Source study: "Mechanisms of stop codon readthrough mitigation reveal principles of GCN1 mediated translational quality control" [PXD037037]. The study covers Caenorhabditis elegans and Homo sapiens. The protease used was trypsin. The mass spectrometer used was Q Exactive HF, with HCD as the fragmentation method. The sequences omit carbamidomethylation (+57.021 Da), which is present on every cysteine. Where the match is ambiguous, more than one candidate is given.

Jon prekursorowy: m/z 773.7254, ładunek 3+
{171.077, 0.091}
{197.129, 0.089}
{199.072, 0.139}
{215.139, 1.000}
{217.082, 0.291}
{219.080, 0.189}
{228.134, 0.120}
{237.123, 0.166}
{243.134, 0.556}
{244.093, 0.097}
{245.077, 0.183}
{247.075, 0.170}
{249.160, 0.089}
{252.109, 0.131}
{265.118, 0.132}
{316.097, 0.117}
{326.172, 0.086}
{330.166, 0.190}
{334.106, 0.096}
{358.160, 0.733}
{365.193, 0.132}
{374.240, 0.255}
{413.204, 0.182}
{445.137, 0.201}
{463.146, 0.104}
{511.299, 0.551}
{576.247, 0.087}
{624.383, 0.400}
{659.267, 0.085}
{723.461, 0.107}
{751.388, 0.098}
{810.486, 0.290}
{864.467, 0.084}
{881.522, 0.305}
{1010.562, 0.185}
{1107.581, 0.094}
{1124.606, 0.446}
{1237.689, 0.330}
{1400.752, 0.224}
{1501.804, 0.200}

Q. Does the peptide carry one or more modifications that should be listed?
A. No, there is none to report.

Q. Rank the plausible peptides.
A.
* IEDMSELTYLNEASVLHNLK (confident)

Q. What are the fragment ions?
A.
374.240	y3
511.299	y4
624.383	y5
810.486	y7
881.522	y8
1010.562	y9
1124.606	y10
1237.689	y11
1400.752	y12
1501.804	y13
243.134	b2
358.160	b3
1107.581	y10-NH3
215.139	a2
330.166	a3
199.072	int SE-H2O
217.082	int SE
219.080	int MS
228.134	int LN
237.123	int TY-CO
244.093	int NE
245.077	int ED
247.075	int DM
252.109	int HN
265.118	int TY
316.097	int DMS-H2O
334.106	int DMS
365.193	int LHN
463.146	int EDMS

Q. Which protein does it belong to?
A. Myosin-11 (nmy-1, Q20641, Caenorhabditis elegans), residues 80 to 99.

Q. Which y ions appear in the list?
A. y3, y4, y5, y7, y8, y9, y10, y11, y12 and y13.

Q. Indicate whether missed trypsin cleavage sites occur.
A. It has none.

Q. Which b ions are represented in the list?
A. b2 and b3.